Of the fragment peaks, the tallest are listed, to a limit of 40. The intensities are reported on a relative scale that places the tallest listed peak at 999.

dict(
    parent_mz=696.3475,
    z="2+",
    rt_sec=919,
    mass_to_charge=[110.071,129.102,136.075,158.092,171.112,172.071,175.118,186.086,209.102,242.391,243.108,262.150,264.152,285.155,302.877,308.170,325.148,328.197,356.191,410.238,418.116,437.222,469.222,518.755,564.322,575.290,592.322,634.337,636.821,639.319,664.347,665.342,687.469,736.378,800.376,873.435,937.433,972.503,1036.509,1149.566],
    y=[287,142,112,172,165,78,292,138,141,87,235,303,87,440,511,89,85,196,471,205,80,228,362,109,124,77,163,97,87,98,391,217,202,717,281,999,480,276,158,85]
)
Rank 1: LGNAVHAMIM[Oxidation]YR, tentative, 55%; alternatively LGNAVHAM[Oxidation]IMYR, tentative, 45%
Taxon: Mus musculus
Measured neutral mass: 1390.680 Da
Marked peaks, taking the likeliest candidate: 110.071: immonium H | 136.075: immonium Y | 158.092: y1-NH3 | 171.112: b2 | 175.118: y1 | 243.108: internal GNA | 285.155: b3 | 308.170: internal AVH | 328.197: a4 | 356.191: b4 | 437.222: y7-CH4SO++ | 469.222: y7++ | 518.755: y8++ | 564.322: a6 | 575.290: b6-NH3 | 592.322: b6 | 664.347: parent-CH4SO++ | 665.342: y5-CH4SO | 736.378: y6-CH4SO | 800.376: y6 | 873.435: y7-CH4SO | 937.433: y7 | 972.503: y8-CH4SO | 1036.509: y8

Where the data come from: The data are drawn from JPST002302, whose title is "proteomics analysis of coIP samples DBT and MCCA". Organism of origin: Mus musculus. Conditions of this sample: genotype: wild type; treatment: anti-DBT antibody pull-down. Digestion was done with trypsin. MS instrument: Q Exactive | fragmentation: HCD.